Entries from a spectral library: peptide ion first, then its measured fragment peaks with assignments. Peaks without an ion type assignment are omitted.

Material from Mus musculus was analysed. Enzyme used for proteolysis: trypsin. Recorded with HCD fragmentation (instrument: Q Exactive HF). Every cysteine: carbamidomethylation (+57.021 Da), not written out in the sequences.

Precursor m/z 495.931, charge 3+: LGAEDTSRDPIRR
143.118	14	a2
171.113	24	b2
175.119	41	y1
262.669	8	y4-NH3^2
271.183	100	y4^2
460.217	6	int(DTSR)
500.786	11	y8^2
541.357	19	y4
558.301	7	y9^2
649.335	6	y11-H2O^2
649.830	7	y11-NH3^2
658.340	15	y11^2
677.844	13	y12-H2O^2
678.341	33	y12-NH3^2
686.850	57	y12^2
945.429	47	b9
Match confidence: 99%

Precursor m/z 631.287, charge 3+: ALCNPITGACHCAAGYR
157.134	66	a2
175.120	13	y1
183.149	31	int(PI-CO)
185.129	30	b2
211.144	12	int(PI)
274.123	10	int(LC)
275.081	50	int(CN)
345.159	15	b3
395.204	15	y3
466.240	11	y4
561.734	25	y10^2
612.257	74	y11^2
668.800	15	y12^2
697.310	29	y6
708.320	14	y13-H2O^2
717.325	100	y13^2
774.349	12	y14^2
834.363	17	y7
994.397	21	y8
1122.460	43	y10
1223.511	43	y11
1433.635	10	y13
Match confidence: 99%

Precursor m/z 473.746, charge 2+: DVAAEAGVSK
143.082	3	int(AA)
147.113	2	y1
187.108	100	a2
201.087	2	int(AE)
215.103	30	b2
216.134	3	y2-H2O
228.135	1	int(AGV)
234.145	12	y2
258.109	1	int(EAG)
272.125	4	int(AAE)
286.140	8	b3
329.146	2	int(AEAG)
329.183	1	a4
333.214	3	y3
339.167	2	b4-H2O
343.162	1	int(AAEA)
357.178	2	b4
390.235	8	y4
461.273	15	y5
572.306	3	y6-H2O
590.315	14	y6
661.353	20	y7
714.378	2	y8-H2O
732.390	52	y8
Match confidence: 99%